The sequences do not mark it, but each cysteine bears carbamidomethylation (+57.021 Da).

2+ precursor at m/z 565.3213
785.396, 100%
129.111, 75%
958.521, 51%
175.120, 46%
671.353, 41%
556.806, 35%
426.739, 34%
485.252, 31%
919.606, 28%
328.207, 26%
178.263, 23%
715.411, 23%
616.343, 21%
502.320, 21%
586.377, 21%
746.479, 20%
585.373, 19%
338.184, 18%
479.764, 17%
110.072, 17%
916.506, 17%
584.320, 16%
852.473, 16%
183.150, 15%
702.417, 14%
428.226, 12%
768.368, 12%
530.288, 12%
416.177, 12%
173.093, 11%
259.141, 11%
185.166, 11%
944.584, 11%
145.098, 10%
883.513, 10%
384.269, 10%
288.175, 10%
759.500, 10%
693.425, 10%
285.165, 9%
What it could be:
* RGVDIEAITR | high, 90%
Molecular formula: C47H84N16O16
Precursor mass error: +2.6 ppm
Share of listed intensity explained: 15%
Backbone bonds with an ion: 3 of 9
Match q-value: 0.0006
Measured neutral mass: 1128.628 Da
Order not fixed by the main ion series: R1-G2, V3-D4, I5-T9
Assigned peaks: 175.12 [y(1)+] | 259.14 [y(2)-NH3+] | 428.23 [b(4)+] | 556.81 [p-NH3++] | 702.42 [y(6)+] | 916.51 [y(8)+]
Probable co-eluting peptide: FMHVQELAR/2 at m/z 565.79, with 416.18 [b(3)+] | 616.34 [y(5)+] | 715.41 [y(6)+] | 852.47 [y(7)+]

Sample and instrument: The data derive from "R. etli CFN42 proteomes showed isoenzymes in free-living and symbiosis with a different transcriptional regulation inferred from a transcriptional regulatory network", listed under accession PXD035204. The sample derives from Rhizobium etli CFN 42. Conditions of this sample: strain: CFN42; material: free-living cells; setting: free-living culture; time: 6 h growth; medium: minimal medium with ammonium chloride and succinate. Cleavage enzyme: trypsin. Precursors were fragmented using HCD; instrument: LTQ.